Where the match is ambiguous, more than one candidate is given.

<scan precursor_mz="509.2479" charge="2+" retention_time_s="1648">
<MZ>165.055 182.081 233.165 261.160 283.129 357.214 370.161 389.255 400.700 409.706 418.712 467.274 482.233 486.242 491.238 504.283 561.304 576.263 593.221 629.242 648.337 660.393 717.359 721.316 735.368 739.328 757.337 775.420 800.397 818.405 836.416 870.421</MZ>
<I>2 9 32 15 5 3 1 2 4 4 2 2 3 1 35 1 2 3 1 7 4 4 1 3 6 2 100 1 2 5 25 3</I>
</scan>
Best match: FIKDGSSTY (prob. 99%)
Modified residues: none
Elemental formula: C46H68N10O16
Calculated mass: 1016.4815 Da
Error: -0.2 ppm
Matched intensity: 78%
Cleavages seen: 8 of 8
Precursor neutral mass: 1016.481 Da
Residues whose order the peaks leave open: none
Matched peaks: y(1) (182.081) | y(2) (283.129) | y(3) (370.161) | y(6) (629.242) | y(7) (757.337) | y(8) (870.421) | b(2) (261.160) | b(3) (389.255) | b(4) (504.283) | b(5) (561.304) | b(6) (648.337) | b(7) (735.368) | b(8) (836.416) | b(8) 2+ (418.712) | y(7)-H2O (739.328) | b(7)-H2O (717.359) | b(8)-H2O (818.405) | b(8)-H2O 2+ (409.706) | a(2) (233.165) | int(IKD) (357.214)

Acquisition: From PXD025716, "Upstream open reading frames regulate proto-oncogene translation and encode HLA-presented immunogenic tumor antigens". organism=Homo sapiens. The sample: material: CD34-enriched hematopoietic progenitor cells from mobilized blood; clinical group: benign (no hematological malignancy); extract: HLA class I peptides (W6/32 immunoaffinity); method: nano-LC-MS/MS, Orbitrap Fusion Lumos, CID, positive. No protease was used to prepare these peptides. How were the ions fragmented? By CID.